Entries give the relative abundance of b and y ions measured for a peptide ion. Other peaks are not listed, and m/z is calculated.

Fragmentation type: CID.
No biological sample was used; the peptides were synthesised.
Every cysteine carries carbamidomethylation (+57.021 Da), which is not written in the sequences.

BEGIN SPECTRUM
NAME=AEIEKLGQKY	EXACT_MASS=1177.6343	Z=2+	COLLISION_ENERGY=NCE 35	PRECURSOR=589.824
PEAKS
	182.081 | 2 = y1
	201.087 | 19 = b2
	286.158 | 2 = b5^2
	304.674 | 1 = y5^2
	310.176 | 12 = y2
	314.171 | 10 = b3
	342.700 | 1 = b6^2
	368.721 | 3 = y6^2
	371.211 | 3 = b7^2
	433.243 | 3 = y7^2
	435.240 | 1 = b8^2
	438.235 | 2 = y3
	443.214 | 10 = b4
	489.785 | 100 = y8^2
	495.256 | 19 = y4
	499.287 | 5 = b9^2
	554.306 | 9 = y9^2
	608.340 | 18 = y5
	684.393 | 38 = b6
	736.435 | 31 = y6
	741.414 | 5 = b7
	865.478 | 34 = y7
	869.473 | 21 = b8
	978.562 | 26 = y8
	997.568 | 5 = b9
	1107.604 | 1 = y9
END SPECTRUM

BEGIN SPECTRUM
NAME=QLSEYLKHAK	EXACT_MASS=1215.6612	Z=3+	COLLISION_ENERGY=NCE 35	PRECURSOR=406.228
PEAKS
	147.113 | 2 = y1
	178.108 | 1 = y3^2
	218.150 | 1 = y2
	242.150 | 5 = b2
	242.156 | 5 = y4^2
	298.698 | 3 = y5^2
	329.182 | 1 = b3
	355.209 | 3 = y3
	380.229 | 34 = y6^2
	444.751 | 18 = y7^2
	458.225 | 1 = b4
	483.304 | 2 = y4
	488.267 | 100 = y8^2
	500.267 | 2 = b8^2
	535.785 | 23 = b9^2
	544.809 | 13 = y9^2
	596.388 | 1 = y5
	621.288 | 1 = b5
	759.451 | 1 = y6
END SPECTRUM

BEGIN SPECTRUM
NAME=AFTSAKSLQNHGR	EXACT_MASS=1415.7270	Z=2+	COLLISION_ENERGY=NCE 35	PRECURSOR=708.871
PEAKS
	219.113 | 1 = b2
	232.140 | 4 = y2
	320.160 | 4 = b3
	347.182 | 1 = b7^2
	369.199 | 7 = y3
	406.212 | 1 = y7^2
	407.193 | 3 = b4
	470.260 | 8 = y8^2
	478.230 | 8 = b5
	483.242 | 16 = y4
	505.778 | 3 = y9^2
	549.294 | 19 = y10^2
	593.304 | 3 = b11^2
	599.818 | 33 = y11^2
	606.325 | 5 = b6
	611.301 | 23 = y5
	673.352 | 9 = y12^2
	693.357 | 10 = b7
	724.385 | 28 = y6
	806.441 | 5 = b8
	811.417 | 100 = y7
	934.499 | 8 = b9
	939.512 | 39 = y8
	1010.549 | 12 = y9
	1048.542 | 4 = b10
	1097.581 | 10 = y10
	1185.601 | 7 = b11
	1198.629 | 3 = y11
	1242.623 | 3 = b12
END SPECTRUM

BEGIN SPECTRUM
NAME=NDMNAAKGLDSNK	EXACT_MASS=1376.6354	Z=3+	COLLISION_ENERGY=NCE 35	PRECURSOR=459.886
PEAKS
	147.113 | 1 = y1
	230.077 | 18 = b2
	232.111 | 1 = y4^2
	261.156 | 1 = y2
	288.653 | 1 = y5^2
	317.164 | 2 = y6^2
	348.188 | 8 = y3
	361.118 | 6 = b3
	373.169 | 2 = b7^2
	381.211 | 6 = y7^2
	416.730 | 15 = y8^2
	452.248 | 16 = y9^2
	463.215 | 5 = y4
	475.161 | 1 = b4
	509.270 | 36 = y10^2
	515.735 | 2 = b10^2
	546.198 | 2 = b5
	559.251 | 1 = b11^2
	574.790 | 100 = y11^2
	616.272 | 2 = b12^2
	617.235 | 2 = b6
	632.304 | 50 = y12^2
	633.320 | 14 = y6
	745.330 | 1 = b7
	761.415 | 1 = y7
	802.351 | 1 = b8
	832.452 | 1 = y8
	903.489 | 1 = y9
	915.435 | 1 = b9
	1117.494 | 1 = b11
	1148.573 | 1 = y11
END SPECTRUM

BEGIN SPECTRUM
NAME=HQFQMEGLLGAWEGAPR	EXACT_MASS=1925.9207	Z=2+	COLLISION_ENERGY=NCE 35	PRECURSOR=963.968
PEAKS
	272.172 | 3 = y2
	343.209 | 3 = y3
	400.230 | 24 = y4
	413.193 | 6 = b3
	486.224 | 1 = b8^2
	529.273 | 15 = y5
	535.293 | 1 = y10^2
	541.252 | 10 = b4
	571.277 | 1 = b10^2
	628.325 | 2 = y12^2
	672.292 | 14 = b5
	693.845 | 1 = y13^2
	715.352 | 33 = y6
	764.356 | 1 = b13^2
	786.389 | 21 = y7
	792.867 | 1 = b14^2
	801.335 | 34 = b6
	828.385 | 4 = b15^2
	831.409 | 1 = y15^2
	843.411 | 100 = y8
	858.356 | 8 = b7
	895.438 | 14 = y16^2
	956.495 | 47 = y9
	971.440 | 12 = b8
	1069.579 | 15 = y10
	1084.524 | 55 = b9
	1126.600 | 70 = y11
	1141.546 | 11 = b10
	1212.583 | 22 = b11
	1255.643 | 39 = y12
	1386.683 | 34 = y13
	1398.662 | 12 = b12
	1514.742 | 28 = y14
	1527.705 | 16 = b13
	1584.726 | 3 = b14
	1655.763 | 14 = b15
	1661.810 | 79 = y15
	1752.816 | 1 = b16
	1789.869 | 4 = y16
END SPECTRUM

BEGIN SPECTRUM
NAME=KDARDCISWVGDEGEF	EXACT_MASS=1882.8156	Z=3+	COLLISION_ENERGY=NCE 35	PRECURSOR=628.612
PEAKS
	236.137 | 1 = b4^2
	244.129 | 1 = b2
	293.651 | 1 = b5^2
	295.129 | 1 = y2
	315.166 | 1 = b3
	352.150 | 1 = y3
	373.666 | 1 = b6^2
	430.208 | 2 = b7^2
	471.267 | 1 = b4
	473.724 | 1 = b8^2
	481.193 | 1 = y4
	566.764 | 4 = b9^2
	586.294 | 1 = b5
	596.220 | 1 = y5
	616.298 | 10 = b10^2
	644.809 | 1 = b11^2
	653.241 | 3 = y6
	702.322 | 4 = b12^2
	746.325 | 1 = b6
	752.310 | 1 = y7
	766.844 | 10 = b13^2
	785.336 | 1 = y13^2
	795.354 | 8 = b14^2
	820.854 | 1 = y14^2
	859.876 | 100 = b15^2
	878.368 | 4 = y15^2
	938.389 | 1 = y8
	946.441 | 1 = b8
	1025.421 | 1 = y9
	1132.520 | 1 = b9
	1138.505 | 1 = y10
	1231.589 | 1 = b10
	1298.536 | 1 = y11
	1413.563 | 1 = y12
	1589.701 | 1 = b14
END SPECTRUM

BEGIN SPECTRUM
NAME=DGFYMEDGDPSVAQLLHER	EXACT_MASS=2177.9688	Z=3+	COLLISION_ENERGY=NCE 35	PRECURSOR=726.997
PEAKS
	277.656 | 1 = y4^2
	304.162 | 1 = y2
	320.124 | 19 = b3
	398.227 | 1 = y6^2
	433.746 | 1 = y7^2
	441.220 | 1 = y3
	483.187 | 11 = b4
	483.280 | 11 = y8^2
	554.305 | 1 = y4
	575.322 | 12 = y10^2
	614.228 | 14 = b5
	632.836 | 3 = y11^2
	661.347 | 11 = y12^2
	667.389 | 1 = y5
	718.860 | 31 = y13^2
	743.271 | 3 = b6
	783.381 | 87 = y14^2
	795.447 | 1 = y6
	848.902 | 100 = y15^2
	858.297 | 4 = b7
	866.484 | 1 = y7
	915.319 | 1 = b8
	930.433 | 99 = y16^2
	965.553 | 1 = y8
	1002.936 | 1 = b18^2
	1003.967 | 2 = y17^2
	1030.346 | 1 = b9
	1032.478 | 1 = y18^2
	1052.585 | 1 = y9
	1149.637 | 3 = y10
	1264.664 | 1 = y11
	1321.686 | 1 = y12
	1512.595 | 1 = b14
END SPECTRUM

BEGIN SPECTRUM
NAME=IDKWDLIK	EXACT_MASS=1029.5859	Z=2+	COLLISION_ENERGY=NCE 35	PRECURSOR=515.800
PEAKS
	147.113 | 3 = y1
	229.118 | 8 = b2
	260.197 | 6 = y2
	272.150 | 1 = b4^2
	357.213 | 4 = b3
	373.281 | 29 = y3
	386.205 | 1 = b6^2
	401.745 | 100 = y6^2
	442.747 | 1 = b7^2
	459.258 | 59 = y7^2
	488.308 | 24 = y4
	543.293 | 6 = b4
	658.320 | 29 = b5
	674.387 | 77 = y5
	771.404 | 14 = b6
	802.482 | 42 = y6
	884.488 | 35 = b7
	917.509 | 26 = y7
END SPECTRUM

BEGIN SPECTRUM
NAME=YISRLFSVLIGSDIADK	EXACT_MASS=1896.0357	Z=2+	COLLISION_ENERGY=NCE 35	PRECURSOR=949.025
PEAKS
	277.155 | 1 = b2
	333.177 | 10 = y3
	364.187 | 2 = b3
	446.261 | 28 = y4
	466.258 | 1 = y9^2
	520.288 | 8 = b4
	540.316 | 4 = b9^2
	559.309 | 4 = y11^2
	561.288 | 6 = y5
	625.369 | 3 = b11^2
	633.372 | 9 = b5
	648.320 | 9 = y6
	668.885 | 3 = b12^2
	689.385 | 18 = y13^2
	705.341 | 72 = y7
	726.398 | 10 = b13^2
	767.435 | 9 = y14^2
	780.440 | 22 = b6
	810.951 | 13 = y15^2
	818.425 | 41 = y8
	818.459 | 41 = b15^2
	867.472 | 19 = b7
	867.493 | 19 = y16^2
	875.972 | 14 = b16^2
	931.509 | 91 = y9
	966.541 | 30 = b8
	1030.578 | 13 = y10
	1079.625 | 59 = b9
	1117.610 | 18 = y11
	1192.709 | 100 = b10
	1249.730 | 13 = b11
	1264.678 | 12 = y12
	1336.762 | 14 = b12
	1377.762 | 7 = y13
	1451.789 | 63 = b13
	1533.864 | 1 = y14
	1564.873 | 23 = b14
	1620.896 | 1 = y15
	1635.911 | 19 = b15
	1733.980 | 1 = y16
	1750.937 | 37 = b16
END SPECTRUM

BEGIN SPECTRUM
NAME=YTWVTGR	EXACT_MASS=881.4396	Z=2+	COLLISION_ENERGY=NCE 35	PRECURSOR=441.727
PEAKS
	175.119 | 1 = y1
	232.140 | 4 = y2
	265.118 | 38 = b2
	309.672 | 14 = y5^2
	333.188 | 21 = y3
	360.195 | 2 = y6^2
	432.257 | 71 = y4
	451.198 | 4 = b3
	550.266 | 8 = b4
	618.336 | 100 = y5
	651.314 | 2 = b5
	708.335 | 1 = b6
	719.383 | 5 = y6
END SPECTRUM

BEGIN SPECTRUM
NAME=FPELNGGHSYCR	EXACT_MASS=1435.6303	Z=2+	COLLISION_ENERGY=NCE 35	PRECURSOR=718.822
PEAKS
	245.128 | 9 = b2
	335.150 | 8 = y2
	374.171 | 17 = b3
	390.166 | 1 = y6^2
	418.677 | 3 = y7^2
	426.704 | 1 = b8^2
	470.220 | 1 = b9^2
	475.698 | 8 = y8^2
	487.255 | 10 = b4
	498.213 | 17 = y3
	532.241 | 25 = y9^2
	551.751 | 2 = b10^2
	585.245 | 51 = y4
	596.762 | 39 = y10^2
	601.298 | 17 = b5
	631.767 | 3 = b11^2
	645.288 | 100 = y11^2
	658.320 | 5 = b6
	722.304 | 4 = y5
	779.325 | 25 = y6
	836.347 | 73 = y7
	852.400 | 25 = b8
	939.432 | 10 = b9
	950.390 | 90 = y8
	1063.474 | 53 = y9
	1102.495 | 7 = b10
	1192.516 | 32 = y10
	1262.526 | 7 = b11
	1289.569 | 3 = y11
END SPECTRUM

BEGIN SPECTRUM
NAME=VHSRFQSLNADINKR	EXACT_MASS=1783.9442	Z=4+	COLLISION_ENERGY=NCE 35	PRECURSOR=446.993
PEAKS
	152.111 | 1 = y2^2
	175.119 | 2 = y1
	209.132 | 2 = y3^2
	215.794 | 1 = y5^3
	237.135 | 9 = b2
	240.638 | 1 = b4^2
	252.470 | 1 = b6^3
	265.674 | 17 = y4^2
	281.480 | 1 = b7^3
	303.214 | 2 = y2
	314.172 | 1 = b5^2
	315.182 | 1 = y8^3
	319.175 | 1 = b8^3
	323.188 | 1 = y5^2
	324.167 | 1 = b3
	344.193 | 1 = y9^3
	357.189 | 1 = b9^3
	358.706 | 2 = y6^2
	378.201 | 2 = b6^2
	386.879 | 2 = y10^3
	415.728 | 3 = y7^2
	417.257 | 9 = y3
	419.211 | 1 = b11^3
	421.717 | 1 = b7^2
	435.902 | 2 = y11^3
	472.270 | 1 = y8^2
	478.259 | 2 = b8^2
	480.268 | 1 = b4
	487.936 | 2 = y12^3
	515.786 | 3 = y9^2
	516.946 | 100 = y13^3
	530.341 | 5 = y4
	535.281 | 5 = b9^2
	562.633 | 10 = y14^3
	570.799 | 5 = b10^2
	579.815 | 1 = y10^2
	627.336 | 1 = b5
	628.313 | 9 = b11^2
	645.368 | 2 = y5
	653.349 | 1 = y11^2
	684.855 | 1 = b12^2
	716.405 | 1 = y6
	731.400 | 1 = y12^2
	741.876 | 1 = b13^2
	755.395 | 1 = b6
	774.916 | 1 = y13^2
	830.448 | 1 = y7
	842.427 | 1 = b7
	843.445 | 1 = y14^2
	943.532 | 1 = y8
	955.511 | 1 = b8
	1069.554 | 1 = b9
	1255.618 | 1 = b11
END SPECTRUM